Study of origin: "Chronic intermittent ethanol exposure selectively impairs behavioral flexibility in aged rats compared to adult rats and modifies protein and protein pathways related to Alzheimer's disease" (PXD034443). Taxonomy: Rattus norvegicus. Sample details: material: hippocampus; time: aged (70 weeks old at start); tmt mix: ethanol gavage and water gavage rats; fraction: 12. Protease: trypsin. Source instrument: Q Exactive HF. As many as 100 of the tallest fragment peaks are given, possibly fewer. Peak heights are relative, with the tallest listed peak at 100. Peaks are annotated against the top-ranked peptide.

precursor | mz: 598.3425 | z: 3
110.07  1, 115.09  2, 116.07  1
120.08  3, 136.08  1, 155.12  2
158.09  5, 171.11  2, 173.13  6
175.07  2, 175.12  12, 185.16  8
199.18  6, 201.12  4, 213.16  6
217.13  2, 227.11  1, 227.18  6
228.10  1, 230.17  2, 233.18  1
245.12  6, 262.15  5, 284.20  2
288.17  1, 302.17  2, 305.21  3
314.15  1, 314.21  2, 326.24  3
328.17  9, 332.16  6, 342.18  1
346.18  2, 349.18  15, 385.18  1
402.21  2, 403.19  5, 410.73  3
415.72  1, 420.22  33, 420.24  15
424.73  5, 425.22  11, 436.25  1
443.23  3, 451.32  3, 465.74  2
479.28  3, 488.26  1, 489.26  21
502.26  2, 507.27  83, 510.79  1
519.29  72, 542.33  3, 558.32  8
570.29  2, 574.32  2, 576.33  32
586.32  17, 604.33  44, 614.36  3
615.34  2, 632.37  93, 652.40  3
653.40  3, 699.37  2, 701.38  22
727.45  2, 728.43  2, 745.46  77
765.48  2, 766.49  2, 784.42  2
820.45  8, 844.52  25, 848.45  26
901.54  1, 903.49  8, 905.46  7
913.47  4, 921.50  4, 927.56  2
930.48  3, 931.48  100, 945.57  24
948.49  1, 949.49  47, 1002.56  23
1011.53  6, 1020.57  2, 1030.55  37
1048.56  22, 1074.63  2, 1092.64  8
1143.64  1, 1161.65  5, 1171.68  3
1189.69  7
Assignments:
y1: 175.12
y2: 262.15
y3: 349.18
y4: 420.22
y5: 519.29
y6: 632.37
y7: 745.46
y8: 844.52
y9: 945.57
y10: 1092.64
y11: 1189.69
b1: 420.24
b2: 507.27
b3: 604.33
b4: 701.38
b5: 848.45
b6: 949.49
b7: 1048.56
b8: 1161.65
y1-NH3: 158.09
y2-NH3: 245.12
y3-NH3: 332.16
y4-H2O: 402.21
y4-NH3: 403.19
y5-NH3: 502.26
y6-H2O: 614.36
y6-NH3: 615.34
y7-H2O: 727.45
y7-NH3: 728.43
y9-H2O: 927.56
y10-H2O: 1074.63
y11-H2O: 1171.68
b2-H2O: 489.26
b3-H2O: 586.32
b6-H2O: 931.48
b7-H2O: 1030.55
b8-H2O: 1143.64
a2: 479.28
a3: 576.33
a5: 820.45
a6: 921.50
a7: 1020.57
internal-VA: 171.11
internal-TV-CO: 173.13
internal-SS: 175.07
internal-VI-CO: 185.16
internal-IL-CO: 199.18
internal-TV: 201.12
internal-VI: 213.16
internal-IL: 227.18
internal-LVA: 284.20
internal-TVI: 314.21
internal-VIL: 326.24
internal-PFT-H2O: 328.17
internal-PFT: 346.18
internal-PPFT: 443.23
imm F: 120.08
tag ion: 305.21
Best hit: [TMTpro]-DSPPFTVILVASSR [99%]
Modifications: a TMTpro tag on the N-terminus
Formula: C75[13C]7H134N18[15N]2O24
Calculated monoisotopic mass: 1792.0055 Da
Precursor error: +0.1 ppm
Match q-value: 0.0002
Taxon: Rattus norvegicus
Precursor neutral mass: 1792.006 Da